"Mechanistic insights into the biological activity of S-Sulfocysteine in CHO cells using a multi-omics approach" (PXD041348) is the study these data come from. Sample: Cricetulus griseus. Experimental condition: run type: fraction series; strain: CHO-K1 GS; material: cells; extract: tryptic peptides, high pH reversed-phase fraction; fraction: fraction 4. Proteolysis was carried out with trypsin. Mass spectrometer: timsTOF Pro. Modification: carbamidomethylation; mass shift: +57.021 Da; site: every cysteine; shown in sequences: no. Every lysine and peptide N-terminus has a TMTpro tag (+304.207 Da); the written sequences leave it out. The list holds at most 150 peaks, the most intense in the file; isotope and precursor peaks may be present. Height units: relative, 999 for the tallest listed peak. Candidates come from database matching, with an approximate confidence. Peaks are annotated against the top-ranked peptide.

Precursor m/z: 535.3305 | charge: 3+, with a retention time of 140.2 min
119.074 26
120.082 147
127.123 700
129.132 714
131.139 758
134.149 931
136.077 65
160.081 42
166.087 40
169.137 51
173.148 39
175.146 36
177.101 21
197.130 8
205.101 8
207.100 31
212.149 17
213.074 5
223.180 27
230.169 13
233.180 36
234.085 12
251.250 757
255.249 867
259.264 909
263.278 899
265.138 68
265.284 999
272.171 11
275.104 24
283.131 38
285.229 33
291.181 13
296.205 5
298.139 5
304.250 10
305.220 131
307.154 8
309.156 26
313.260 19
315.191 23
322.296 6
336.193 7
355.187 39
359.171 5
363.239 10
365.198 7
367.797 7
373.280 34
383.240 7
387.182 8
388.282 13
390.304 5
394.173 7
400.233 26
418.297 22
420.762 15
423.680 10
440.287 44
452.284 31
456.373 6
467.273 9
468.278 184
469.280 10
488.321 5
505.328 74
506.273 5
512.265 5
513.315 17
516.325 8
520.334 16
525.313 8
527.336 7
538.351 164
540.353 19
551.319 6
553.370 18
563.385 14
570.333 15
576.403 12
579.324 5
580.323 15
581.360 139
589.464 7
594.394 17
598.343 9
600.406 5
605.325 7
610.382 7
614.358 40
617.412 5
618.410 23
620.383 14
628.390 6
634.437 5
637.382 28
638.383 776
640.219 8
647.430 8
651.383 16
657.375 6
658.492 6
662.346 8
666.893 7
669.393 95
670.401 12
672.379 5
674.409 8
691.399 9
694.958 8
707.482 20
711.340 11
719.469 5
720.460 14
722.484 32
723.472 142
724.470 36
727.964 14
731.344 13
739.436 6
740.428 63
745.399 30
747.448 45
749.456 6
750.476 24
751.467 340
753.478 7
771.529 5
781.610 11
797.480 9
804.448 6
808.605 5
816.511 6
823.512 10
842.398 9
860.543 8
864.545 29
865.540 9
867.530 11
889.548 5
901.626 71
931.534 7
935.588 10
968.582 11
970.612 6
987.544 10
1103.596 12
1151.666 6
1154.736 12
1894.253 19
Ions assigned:
538.351,y2 +SK
669.393,y3 +M
740.428,y4 +A
468.278,b1 +Y
581.360,b2 +L
638.383,b3 +G
751.467,b4 +L
864.545,b5 +L
935.588,b6 +A
651.383,y3-18
440.287,a1
553.370,a2
610.382,a3
723.472,a4
136.077,imm. Y
127.123,reporter ion
129.132,reporter ion
131.139,reporter ion
134.149,reporter ion
469.280,b1 iso1
670.401,y3 iso1
724.470,a4 iso1
Interpretation: YLGLLAMSK
ID confidence: high, 99%
PTMs: only the fixed ones | Elemental formula: C62[13C]14H128N12[15N]4O18S | Monoisotopic mass: 1602.9664 Da | Explained intensity: 44% | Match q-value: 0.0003 | Measured neutral mass: 1602.970 Da | Residues the ladder does not order: S8-K9
Apparently also in the isolation window: ISLEIMTLQPR, 3+, precursor 535.65. Ions: y2 272.171, y3 400.233, b2 505.328, y4 513.315, y5 614.358, b3 618.410, y6 745.399, b5 860.543